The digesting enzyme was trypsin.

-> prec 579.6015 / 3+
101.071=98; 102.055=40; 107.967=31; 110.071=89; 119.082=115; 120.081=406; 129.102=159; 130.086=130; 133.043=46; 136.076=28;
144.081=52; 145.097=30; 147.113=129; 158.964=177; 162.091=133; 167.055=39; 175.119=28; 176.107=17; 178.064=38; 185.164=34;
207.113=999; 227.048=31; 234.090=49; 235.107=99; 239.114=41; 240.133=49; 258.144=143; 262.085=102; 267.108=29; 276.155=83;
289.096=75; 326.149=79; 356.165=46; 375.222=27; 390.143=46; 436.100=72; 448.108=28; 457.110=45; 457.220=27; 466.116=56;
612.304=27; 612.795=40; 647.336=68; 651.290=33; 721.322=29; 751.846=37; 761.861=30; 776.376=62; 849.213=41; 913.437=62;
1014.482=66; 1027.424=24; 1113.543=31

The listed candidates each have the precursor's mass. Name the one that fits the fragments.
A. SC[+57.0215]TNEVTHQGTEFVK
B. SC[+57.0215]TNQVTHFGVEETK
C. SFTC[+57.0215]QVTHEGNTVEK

Choice C, SFTC[+57.0215]QVTHEGNTVEK. Per candidate, the matched b and y ions number 1 for A, 1 for B and 11 for C.

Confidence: 99%
Matched peaks:
m/z 147.113: y1
m/z 276.155: y2
m/z 375.222: y3
m/z 647.336: y6
m/z 776.376: y7
m/z 913.437: y8
m/z 457.220: y8++
m/z 1014.482: y9
m/z 1113.543: y10
m/z 751.846: y13++
m/z 235.107: b2
m/z 129.102: y1-H2O
m/z 130.086: y1-NH3
m/z 258.144: y2-H2O
m/z 612.304: y11-H2O++
m/z 612.795: y11-NH3++
m/z 207.113: a2
m/z 234.090: int. TC[+57.0215]-CO
m/z 239.114: int. TH
m/z 262.085: int. TC[+57.0215]
m/z 267.108: int. HE
m/z 289.096: int. C[+57.0215]Q
m/z 390.143: int. TC[+57.0215]Q
m/z 101.071: immonium Q
m/z 102.055: immonium E
m/z 110.071: immonium H
m/z 120.081: immonium F
m/z 133.043: immonium C(cam)